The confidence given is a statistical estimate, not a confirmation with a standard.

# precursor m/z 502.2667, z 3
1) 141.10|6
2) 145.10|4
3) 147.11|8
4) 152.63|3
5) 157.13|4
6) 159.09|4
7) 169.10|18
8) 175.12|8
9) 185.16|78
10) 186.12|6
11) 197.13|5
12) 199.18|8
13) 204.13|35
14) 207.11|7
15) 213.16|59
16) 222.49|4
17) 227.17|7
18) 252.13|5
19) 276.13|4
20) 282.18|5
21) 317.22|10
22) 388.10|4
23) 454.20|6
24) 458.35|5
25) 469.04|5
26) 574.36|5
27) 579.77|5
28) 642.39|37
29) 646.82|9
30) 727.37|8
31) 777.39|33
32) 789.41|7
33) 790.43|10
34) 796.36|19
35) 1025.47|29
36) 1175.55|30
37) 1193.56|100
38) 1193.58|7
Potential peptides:
  LVVPATQC[Cysteinyl]GSLIGK: 90%
Molecular formula: C64H113N17O20S2
Theoretical neutral mass: 1503.7789 Da
Precursor mass error: -0.4 ppm
Explained intensity: 71%
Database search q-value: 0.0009
Identified fragments:
m/z 141.10: PA-CO internal
m/z 147.11: y1+
m/z 169.10: PA internal
m/z 185.16: a2+
m/z 186.12: y2-H2O+
m/z 197.13: VP internal
m/z 199.18: LI-CO internal
m/z 204.13: y2+
m/z 213.16: b2+
m/z 227.17: LI internal
m/z 317.22: y3+
m/z 454.20: y8-NH3++
m/z 646.82: y12++
m/z 796.36: y7+
m/z 1025.47: y9+
m/z 1175.55: y11-H2O+
m/z 1193.56: y11+

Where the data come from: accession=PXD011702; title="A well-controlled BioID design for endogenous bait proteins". The origin of the sample is Homo sapiens. Experimental condition: strain: HCT116; material: cells; treatment: doxorubicin and biotin; dose: doxorubicin 1 µM; biotin 50 µM; time: 24 h; medium: McCoy's 5A with dialyzed FBS; extract: streptavidin enrichment of biotinylated proteins. Proteins were digested with trypsin. These spectra were measured on Q Exactive. Fragment m/z values are singly charged equivalents where a charge could be assigned, and as recorded otherwise.